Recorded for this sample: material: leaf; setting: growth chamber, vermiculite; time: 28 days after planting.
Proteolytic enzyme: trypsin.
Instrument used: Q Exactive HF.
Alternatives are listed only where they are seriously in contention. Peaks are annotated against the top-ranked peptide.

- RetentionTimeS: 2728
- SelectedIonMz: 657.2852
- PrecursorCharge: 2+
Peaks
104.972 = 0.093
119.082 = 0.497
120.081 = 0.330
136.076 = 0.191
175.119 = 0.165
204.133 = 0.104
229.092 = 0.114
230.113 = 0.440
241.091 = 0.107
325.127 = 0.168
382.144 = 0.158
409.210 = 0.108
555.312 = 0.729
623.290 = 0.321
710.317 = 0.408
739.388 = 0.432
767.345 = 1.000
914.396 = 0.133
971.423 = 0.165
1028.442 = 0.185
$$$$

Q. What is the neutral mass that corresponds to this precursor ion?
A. The neutral mass is 1312.556 Da, from (m/z − 1.00728) × 2.

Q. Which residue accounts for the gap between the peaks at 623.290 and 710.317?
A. The step is 87.027; serine (S) has residue mass 87.032 and matches it.

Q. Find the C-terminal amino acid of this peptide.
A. Arginine, written R.

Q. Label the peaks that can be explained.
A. 767.345 (y8), 710.317 (y7), 120.081 (immonium F), 623.290 (y6), 136.076 (immonium Y), 1028.442 (y11), 325.127 (b6-H2O), 971.423 (y10), 175.119 (y1), 382.144 (b7-H2O), 914.396 (y9), 229.092 (b4)

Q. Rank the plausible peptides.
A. GGGGGGGFGSGGGYNR - 99%

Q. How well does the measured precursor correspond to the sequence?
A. The error is +1.0 ppm, given a calculated m/z of 657.2845.

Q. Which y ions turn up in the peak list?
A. y1, y6, y7, y8, y9, y10 and y11.

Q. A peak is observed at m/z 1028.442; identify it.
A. At m/z 1028.442: y11, corresponding to the last 11 residues (GGFGSGGGYNR), charge 1+.

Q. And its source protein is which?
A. RRM domain-containing protein (LOC100796704, K7LP97), residues 91 to 106 (not unique: other genes encoding it, 1).